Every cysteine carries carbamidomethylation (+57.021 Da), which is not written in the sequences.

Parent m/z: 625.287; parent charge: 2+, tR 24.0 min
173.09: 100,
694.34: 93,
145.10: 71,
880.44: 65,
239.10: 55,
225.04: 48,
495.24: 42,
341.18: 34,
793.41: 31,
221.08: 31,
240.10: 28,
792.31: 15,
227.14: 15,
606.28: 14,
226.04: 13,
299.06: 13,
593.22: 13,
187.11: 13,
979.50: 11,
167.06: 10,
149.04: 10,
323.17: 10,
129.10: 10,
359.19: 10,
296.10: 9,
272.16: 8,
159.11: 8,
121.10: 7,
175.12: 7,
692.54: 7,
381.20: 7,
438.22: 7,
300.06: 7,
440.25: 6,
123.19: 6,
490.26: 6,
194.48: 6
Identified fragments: 175.12 y1, 593.22 y5, 792.31 y7, 173.09 b2, 272.16 b3, 359.19 b4, 381.20 y3-H3PO4, 438.22 y4-H3PO4, 495.24 y5-H3PO4, 694.34 y7-H3PO4, 793.41 y8-H3PO4, 880.44 y9-H3PO4, 341.18 b4-H2O, 440.25 b5-H2O, 145.10 a2, 159.11 int(VS-CO), 187.11 int(VS)
Ranking:
1. TAVSVAQGGHS[Phospho]R 0.99
Mods: phosphorylation on S11; Matched intensity: 63%; Bond coverage: 6 of 11; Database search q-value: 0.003; Source protein: Pre-B-cell leukemia transcription factor 2 (Pbx2, O35984); Organism: Mus musculus; Measured neutral mass: 1248.559 Da; Order taken from the database: T1-A2, A6-Q7, G8-S11

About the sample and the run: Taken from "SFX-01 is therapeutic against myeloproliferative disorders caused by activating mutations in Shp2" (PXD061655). Species of origin: Mus musculus. Proteolytic enzyme: trypsin. The measurements were made on Q Exactive.